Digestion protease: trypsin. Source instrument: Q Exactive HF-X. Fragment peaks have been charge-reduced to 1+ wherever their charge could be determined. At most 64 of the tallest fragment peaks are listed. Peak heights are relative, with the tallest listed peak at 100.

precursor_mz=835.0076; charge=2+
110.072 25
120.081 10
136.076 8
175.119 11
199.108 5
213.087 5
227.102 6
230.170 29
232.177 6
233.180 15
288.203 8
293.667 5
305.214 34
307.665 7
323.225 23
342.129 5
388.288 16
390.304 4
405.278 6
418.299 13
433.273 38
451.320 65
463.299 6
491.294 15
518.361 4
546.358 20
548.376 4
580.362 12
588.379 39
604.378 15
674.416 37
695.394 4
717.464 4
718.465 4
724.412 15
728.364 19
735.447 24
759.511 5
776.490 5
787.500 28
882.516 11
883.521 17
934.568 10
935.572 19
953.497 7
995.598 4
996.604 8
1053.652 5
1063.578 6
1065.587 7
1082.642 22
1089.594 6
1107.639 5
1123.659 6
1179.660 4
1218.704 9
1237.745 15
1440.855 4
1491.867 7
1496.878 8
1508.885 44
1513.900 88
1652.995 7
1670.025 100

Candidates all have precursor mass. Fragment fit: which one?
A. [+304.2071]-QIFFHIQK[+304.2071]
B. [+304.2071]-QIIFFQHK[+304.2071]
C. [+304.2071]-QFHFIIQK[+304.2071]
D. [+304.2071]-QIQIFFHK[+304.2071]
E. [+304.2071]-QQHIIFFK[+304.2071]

The peptide is [+304.2071]-QIQIFFHK[+304.2071] (D). Counting the matched b and y ions gives 5 for A, 6 for B, 3 for C, 12 for D and 3 for E.

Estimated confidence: 99%
Assigned peaks:
m/z 110.072: immonium H
m/z 120.081: immonium F
m/z 305.214: intact tag
m/z 405.278: a1
m/z 433.273: b1
m/z 451.320: y1
m/z 518.361: a2
m/z 546.358: b2
m/z 588.379: y2
m/z 674.416: b3
m/z 735.447: y3
m/z 787.500: b4
m/z 882.516: y4
m/z 934.568: b5
m/z 995.598: y5
m/z 1123.659: y6
m/z 1218.704: b7